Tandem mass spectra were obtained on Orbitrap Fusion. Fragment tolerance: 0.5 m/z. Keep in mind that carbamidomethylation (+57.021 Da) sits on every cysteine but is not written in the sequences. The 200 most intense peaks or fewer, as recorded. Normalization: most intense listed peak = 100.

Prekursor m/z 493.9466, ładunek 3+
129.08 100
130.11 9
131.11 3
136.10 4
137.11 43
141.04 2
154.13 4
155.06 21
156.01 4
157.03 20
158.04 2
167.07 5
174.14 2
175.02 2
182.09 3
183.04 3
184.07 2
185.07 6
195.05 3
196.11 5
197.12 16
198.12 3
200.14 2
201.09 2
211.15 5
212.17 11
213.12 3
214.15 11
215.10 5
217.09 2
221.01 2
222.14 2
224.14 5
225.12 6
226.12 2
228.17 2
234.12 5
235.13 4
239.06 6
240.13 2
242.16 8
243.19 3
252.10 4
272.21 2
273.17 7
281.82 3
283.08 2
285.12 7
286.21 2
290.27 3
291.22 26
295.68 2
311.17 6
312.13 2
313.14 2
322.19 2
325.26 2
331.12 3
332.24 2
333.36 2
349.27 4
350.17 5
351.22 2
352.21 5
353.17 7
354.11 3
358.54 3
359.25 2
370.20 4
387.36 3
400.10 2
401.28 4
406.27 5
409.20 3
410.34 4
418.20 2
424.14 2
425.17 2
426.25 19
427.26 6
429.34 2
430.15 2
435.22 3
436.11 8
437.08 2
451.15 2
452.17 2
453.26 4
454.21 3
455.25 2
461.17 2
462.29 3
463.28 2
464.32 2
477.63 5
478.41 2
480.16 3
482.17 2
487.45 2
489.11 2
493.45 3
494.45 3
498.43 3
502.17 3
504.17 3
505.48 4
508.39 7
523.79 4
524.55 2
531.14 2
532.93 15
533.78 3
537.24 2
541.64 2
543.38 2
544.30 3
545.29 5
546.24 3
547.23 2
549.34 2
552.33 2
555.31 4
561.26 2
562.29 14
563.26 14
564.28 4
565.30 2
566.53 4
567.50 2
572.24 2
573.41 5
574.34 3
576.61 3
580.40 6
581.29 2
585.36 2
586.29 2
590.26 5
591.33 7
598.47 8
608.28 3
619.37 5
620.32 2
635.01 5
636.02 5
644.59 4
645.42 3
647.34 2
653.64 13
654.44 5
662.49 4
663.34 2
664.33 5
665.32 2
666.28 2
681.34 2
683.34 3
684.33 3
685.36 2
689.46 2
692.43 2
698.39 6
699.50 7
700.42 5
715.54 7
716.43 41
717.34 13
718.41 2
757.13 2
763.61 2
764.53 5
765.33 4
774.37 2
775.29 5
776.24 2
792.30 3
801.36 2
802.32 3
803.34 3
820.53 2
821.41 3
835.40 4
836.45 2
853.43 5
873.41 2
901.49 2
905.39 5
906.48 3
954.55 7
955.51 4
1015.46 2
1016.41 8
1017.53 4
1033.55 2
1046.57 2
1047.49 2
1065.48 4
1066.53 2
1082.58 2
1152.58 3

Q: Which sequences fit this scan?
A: GVQLQTHPNVDK(+8)K(+8)
Match confidence: very high, 99%

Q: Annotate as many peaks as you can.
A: a2+ (129.08), y1-H2O+ (137.11), y1+ (155.06), b2+ (157.03), b3+ (285.12), y2+ (291.22), y3+ (406.27), y9-H2O++ (532.93), y5+ (619.37), y5+ isotope (620.32), y6+ (716.43), y6+ isotope (717.34), y7+ (853.43), y8+ (954.55), y8+ isotope (955.51), y9+ (1082.58)